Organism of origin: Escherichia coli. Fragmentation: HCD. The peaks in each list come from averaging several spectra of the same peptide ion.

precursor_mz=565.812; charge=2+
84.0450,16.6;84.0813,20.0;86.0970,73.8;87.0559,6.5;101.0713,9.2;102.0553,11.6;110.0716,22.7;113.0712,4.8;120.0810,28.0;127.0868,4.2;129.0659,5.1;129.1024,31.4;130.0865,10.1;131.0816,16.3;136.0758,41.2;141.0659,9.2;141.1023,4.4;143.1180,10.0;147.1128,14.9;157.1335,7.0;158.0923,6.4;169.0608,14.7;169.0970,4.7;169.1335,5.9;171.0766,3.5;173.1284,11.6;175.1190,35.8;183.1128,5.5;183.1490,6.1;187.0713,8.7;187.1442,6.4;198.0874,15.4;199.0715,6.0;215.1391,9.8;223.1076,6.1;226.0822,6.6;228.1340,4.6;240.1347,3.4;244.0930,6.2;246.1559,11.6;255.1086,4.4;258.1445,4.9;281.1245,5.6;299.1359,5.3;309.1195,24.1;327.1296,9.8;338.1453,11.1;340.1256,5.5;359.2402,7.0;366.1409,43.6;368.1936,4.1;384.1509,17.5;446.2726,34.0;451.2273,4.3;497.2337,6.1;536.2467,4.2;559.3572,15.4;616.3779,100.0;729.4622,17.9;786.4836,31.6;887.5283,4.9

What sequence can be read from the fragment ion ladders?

With a charge of 2+, the precursor at m/z 565.812 amounts to 1129.609 Da as a neutral molecule.

With water plus a proton (19.018) as the starting point, the y ladder from the C-terminus reads:
y1 175.1190: +156.1012 = R
y2 246.1559: +71.0369 = A
y3 359.2402: +113.0843 = L/I
y4 446.2726: +87.0324 = S
y5 559.3572: +113.0846 = L/I
y6 616.3779: +57.0207 = G
y7 729.4622: +113.0843 = L/I
y8 786.4836: +57.0214 = G
y9 887.5283: +101.0447 = T
Subtract the last y ion from the whole peptide (MH+): 243.09 = maybe D + Q, or E + N, or G + W; order not shown

b fragments, read from the N-terminus, starting with one proton (1.007):
b(n) 187.0713: +186.0640 = maybe W, or A + D, or E + G; order not shown
b(n) 244.0930: +57.0217 = G

From these steps alone: (186.0640 Da)GTGLGLSLAR. Each L may be isoleucine.

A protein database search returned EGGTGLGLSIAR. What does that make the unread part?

EG accounts for the 186.0640 gap (calc. 186.064).
The whole peptide comes to 1129.609 Da, against 1129.609 measured.

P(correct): 0.99
Peak labels: y1 (175.1190) | y2 (246.1559) | y3 (359.2402) | y4 (446.2726) | y5 (559.3572) | y6 (616.3779) | y7 (729.4622) | y8 (786.4836) | y9 (887.5283) | b2 (187.0713) | b3 (244.0930) | y1-17 (158.0923) | b2-18 (169.0608) | b3-18 (226.0822) | b4-18 (327.1296) | b5-18 (384.1509) | b6-18 (497.2337) | a1 (102.0553) | internal-GLG (228.1340) | internal-GLS-18 (240.1347) | internal-GLS (258.1445) | E-18 immonium (84.0450) | L/I immonium (86.0970)